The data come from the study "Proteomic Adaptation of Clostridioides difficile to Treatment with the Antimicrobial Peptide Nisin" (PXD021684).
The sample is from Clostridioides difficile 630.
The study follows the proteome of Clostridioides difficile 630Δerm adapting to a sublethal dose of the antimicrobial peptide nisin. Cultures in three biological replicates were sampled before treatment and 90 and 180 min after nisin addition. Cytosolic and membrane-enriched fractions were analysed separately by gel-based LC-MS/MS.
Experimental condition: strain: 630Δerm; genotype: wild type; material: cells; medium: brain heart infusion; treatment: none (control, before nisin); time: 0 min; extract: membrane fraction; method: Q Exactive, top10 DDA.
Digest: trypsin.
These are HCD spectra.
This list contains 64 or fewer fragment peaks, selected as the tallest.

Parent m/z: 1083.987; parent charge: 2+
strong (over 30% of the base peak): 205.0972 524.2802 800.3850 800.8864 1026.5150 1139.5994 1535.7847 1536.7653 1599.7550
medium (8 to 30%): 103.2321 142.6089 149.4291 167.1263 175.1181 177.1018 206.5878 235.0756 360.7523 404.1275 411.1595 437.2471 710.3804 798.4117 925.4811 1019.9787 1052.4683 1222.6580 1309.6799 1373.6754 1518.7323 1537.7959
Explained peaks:
y1: 175.12
a2: 177.10
b2: 205.10
int. SM[Oxidation]: 235.08
y3: 437.25
y4: 524.28
y6: 710.38
y14(2+): 800.39
y14(2+) M+1: 800.89
y9: 1026.52
y10: 1139.60
y12: 1373.68
y14: 1599.76
ID: GFESM[Oxidation]PESM[Oxidation]ITQSSVSYVR
Certainty: 0.99
Share of listed intensity explained: 55% | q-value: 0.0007 | Protein's organism: Clostridioides difficile | Measured neutral mass: 2165.959 Da